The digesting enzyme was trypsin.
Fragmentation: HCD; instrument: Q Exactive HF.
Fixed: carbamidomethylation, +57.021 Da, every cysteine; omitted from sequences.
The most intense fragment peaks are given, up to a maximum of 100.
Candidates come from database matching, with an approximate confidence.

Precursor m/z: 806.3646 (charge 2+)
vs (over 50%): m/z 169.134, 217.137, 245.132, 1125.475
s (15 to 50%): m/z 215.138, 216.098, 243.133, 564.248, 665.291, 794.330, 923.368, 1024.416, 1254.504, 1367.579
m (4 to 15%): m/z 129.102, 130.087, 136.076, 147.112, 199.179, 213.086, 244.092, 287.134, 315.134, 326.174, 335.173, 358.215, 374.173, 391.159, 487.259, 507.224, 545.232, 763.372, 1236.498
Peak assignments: nothing assigned
Suggested sequence: unidentified